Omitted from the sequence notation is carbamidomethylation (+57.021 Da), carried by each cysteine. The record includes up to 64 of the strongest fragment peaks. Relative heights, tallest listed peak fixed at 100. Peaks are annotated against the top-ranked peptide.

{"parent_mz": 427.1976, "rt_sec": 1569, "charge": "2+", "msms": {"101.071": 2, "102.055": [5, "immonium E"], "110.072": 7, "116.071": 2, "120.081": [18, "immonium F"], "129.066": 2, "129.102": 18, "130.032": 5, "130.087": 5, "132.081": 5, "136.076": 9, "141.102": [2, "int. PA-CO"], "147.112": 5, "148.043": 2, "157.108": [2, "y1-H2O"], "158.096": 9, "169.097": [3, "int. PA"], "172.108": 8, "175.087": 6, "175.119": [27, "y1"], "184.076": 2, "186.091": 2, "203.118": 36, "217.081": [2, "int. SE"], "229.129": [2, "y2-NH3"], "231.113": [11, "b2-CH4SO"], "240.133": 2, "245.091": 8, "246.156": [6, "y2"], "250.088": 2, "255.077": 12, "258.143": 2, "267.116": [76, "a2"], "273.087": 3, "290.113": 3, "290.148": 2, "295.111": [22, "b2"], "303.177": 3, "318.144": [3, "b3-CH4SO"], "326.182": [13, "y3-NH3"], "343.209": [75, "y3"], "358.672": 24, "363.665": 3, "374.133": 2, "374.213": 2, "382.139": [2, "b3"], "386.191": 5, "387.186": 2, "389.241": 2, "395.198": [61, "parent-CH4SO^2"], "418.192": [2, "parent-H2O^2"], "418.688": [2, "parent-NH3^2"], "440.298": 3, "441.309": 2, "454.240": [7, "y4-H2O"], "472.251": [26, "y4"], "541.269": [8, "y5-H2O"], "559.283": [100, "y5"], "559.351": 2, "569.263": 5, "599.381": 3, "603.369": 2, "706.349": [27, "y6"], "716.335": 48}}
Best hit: M[Oxidation]FSEPAR
Confidence: 0.99
Modified residues: oxidation on M1 | Protein's organism: Macaca mulatta | Residues whose order the peaks leave open: none

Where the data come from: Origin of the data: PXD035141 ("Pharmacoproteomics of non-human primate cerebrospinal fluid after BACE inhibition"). Species of origin: Macaca mulatta. Recorded for this sample: material: cerebrospinal fluid. The digesting enzyme was trypsin. The measurements used Q Exactive as the mass spectrometer and HCD for fragmentation.